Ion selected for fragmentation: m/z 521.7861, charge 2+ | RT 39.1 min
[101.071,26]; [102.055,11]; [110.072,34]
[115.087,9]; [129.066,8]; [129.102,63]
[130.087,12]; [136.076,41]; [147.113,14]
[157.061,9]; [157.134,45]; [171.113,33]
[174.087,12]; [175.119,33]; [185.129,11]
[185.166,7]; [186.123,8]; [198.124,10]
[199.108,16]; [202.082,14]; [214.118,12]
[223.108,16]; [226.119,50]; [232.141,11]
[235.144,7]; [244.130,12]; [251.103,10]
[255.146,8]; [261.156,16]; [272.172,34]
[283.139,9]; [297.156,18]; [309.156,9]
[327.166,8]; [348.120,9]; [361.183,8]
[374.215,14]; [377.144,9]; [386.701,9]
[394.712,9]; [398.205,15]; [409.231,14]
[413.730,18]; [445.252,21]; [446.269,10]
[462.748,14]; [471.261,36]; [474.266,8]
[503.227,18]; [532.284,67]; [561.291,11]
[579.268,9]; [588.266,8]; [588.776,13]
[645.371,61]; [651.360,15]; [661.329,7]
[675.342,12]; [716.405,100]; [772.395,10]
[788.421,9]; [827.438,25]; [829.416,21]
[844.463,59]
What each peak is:
mz,ion
175.12,y1
374.22,y3
445.25,y4
532.28,y5
645.37,y6
716.41,y7
844.46,y8
471.26,y9++
199.11,b2
327.17,b3
398.21,b4
827.44,y8-NH3
413.73,y8-H2O++
462.75,y9-NH3++
309.16,b3-H2O
171.11,a2
157.13,internal-AL-CO
185.13,internal-AL
198.12,internal-PQ-CO
226.12,internal-PQ
297.16,internal-PQA
101.07,Imm-Q
Putative peptide: TPQALSAAQR [99%]
Modified residues: none; Precursor error: +0.9 ppm; Bonds covered: 8 of 9; Residues whose order the peaks leave open: A8-Q9

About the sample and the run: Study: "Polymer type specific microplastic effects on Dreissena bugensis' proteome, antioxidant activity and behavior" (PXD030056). Source species: Dreissena rostriformis bugensis. Experimental condition: material: digestive gland. The proteins were cleaved with trypsin. Data acquired on Q Exactive HF-X.